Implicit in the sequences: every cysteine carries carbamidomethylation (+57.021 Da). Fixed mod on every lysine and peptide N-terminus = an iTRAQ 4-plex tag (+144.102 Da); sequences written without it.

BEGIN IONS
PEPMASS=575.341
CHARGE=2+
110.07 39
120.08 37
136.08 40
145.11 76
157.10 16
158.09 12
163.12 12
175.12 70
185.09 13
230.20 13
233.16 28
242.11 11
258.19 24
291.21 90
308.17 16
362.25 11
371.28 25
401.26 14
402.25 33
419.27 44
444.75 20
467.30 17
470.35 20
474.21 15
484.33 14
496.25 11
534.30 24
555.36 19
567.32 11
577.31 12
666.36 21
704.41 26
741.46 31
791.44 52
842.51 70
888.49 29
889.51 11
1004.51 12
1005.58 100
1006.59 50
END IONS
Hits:
1. YTSVAPVLR 0.99
Explained intensity: 34% | Bonds covered: 6 of 8 | From protein: Polypyrimidine tract-binding protein 1 (Ptbp1, P17225) | Protein positions: 113-121 | Taxon: Mus musculus | Measured neutral mass: 1148.667 Da | Peptide ends: one end was not made by the enzyme
Peak assignments: Imm-Y = 136.08, intact tag = 145.11, y1-17 = 158.09, y1 = 175.12, b1 = 308.17, y4-17 = 467.30, y4 = 484.33, b3 = 496.25, y5 = 555.36, b4-18 = 577.31, b5 = 666.36, y7 = 741.46, y8 = 842.51

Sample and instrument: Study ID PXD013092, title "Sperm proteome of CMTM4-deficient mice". Taxon: Mus musculus. The digest was prepared with trypsin. The experiment used Q Exactive as its mass spectrometer.